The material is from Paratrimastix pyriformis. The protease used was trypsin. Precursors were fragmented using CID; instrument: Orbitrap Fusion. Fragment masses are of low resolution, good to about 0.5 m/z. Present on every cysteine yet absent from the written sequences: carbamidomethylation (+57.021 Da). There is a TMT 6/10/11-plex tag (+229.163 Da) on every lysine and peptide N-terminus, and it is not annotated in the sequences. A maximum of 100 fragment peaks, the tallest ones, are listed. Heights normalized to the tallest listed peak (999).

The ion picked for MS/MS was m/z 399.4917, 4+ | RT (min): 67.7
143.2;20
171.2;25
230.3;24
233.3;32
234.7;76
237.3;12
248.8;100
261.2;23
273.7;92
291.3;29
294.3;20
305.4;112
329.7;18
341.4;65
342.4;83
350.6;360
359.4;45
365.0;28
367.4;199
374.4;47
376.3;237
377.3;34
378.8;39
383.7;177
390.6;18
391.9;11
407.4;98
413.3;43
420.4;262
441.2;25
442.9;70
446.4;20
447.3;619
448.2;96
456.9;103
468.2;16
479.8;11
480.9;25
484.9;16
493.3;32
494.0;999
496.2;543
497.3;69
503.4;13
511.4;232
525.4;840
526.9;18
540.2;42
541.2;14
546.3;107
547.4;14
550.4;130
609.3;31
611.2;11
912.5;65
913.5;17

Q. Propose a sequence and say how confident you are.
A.
#1 EHIFGVHVAK, probability 0.99

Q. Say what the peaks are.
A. 248.8 = b2^2 | 273.7 = y3^2 | 305.4 = b3^2 | 342.4 = y4^2 | 350.6 = b7^3 | 367.4 = y8^3 | 376.3 = y1 | 377.3 = y1 M+1 | 378.8 = b4^2 | 383.7 = b8^3 or y5-17^2 | 407.4 = b5^2 or b9^3 | 420.4 = y6^2 | 447.3 = y2 | 448.2 = y2 M+1 | 456.9 = b6^2 | 494.0 = y7^2 | 496.2 = b2 | 497.3 = b2 M+1 | 525.4 = b7^2 | 546.3 = y3 | 547.4 = y3 M+1 | 550.4 = y8^2 | 609.3 = b3 | 912.5 = b6 | 913.5 = b6 M+1

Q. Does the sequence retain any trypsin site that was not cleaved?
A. None.

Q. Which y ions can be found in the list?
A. y1, y2, y3, y4, y6, y7 and y8.